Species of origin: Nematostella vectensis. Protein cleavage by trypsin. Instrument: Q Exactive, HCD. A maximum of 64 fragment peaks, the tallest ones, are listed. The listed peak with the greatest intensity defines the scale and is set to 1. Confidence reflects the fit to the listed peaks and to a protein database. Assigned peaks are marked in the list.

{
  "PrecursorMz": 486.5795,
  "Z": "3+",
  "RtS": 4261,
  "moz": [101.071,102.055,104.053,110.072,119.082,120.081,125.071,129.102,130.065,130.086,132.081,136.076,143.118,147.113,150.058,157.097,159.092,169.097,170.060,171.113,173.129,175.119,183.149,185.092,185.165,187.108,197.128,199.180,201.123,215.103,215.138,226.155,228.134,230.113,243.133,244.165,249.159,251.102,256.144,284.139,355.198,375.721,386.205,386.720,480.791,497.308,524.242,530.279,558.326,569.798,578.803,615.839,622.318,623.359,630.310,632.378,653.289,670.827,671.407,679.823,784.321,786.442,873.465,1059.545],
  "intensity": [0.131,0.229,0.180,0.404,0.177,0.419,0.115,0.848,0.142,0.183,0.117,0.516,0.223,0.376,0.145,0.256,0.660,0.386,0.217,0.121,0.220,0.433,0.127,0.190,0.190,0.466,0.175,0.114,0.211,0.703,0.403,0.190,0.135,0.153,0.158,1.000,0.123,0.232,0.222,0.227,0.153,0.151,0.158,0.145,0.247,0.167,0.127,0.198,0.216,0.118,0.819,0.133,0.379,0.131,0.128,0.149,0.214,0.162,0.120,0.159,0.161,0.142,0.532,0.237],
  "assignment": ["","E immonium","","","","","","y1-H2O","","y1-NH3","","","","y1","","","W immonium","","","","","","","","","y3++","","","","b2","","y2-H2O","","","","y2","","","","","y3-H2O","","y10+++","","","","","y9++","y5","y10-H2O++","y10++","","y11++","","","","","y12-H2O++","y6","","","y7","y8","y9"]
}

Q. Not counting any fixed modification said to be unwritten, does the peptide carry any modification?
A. The answer is no.

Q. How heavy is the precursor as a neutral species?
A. 1456.717 Da; that is (m/z − 1.00728) times 3.

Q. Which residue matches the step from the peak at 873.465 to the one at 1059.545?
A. A residue mass of 186.079, that of tryptophan (W), matches the observed gap of 186.080.

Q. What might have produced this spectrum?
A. VDSPWSDLGKEPK
Confidence in the match: confident
Other possibilities: -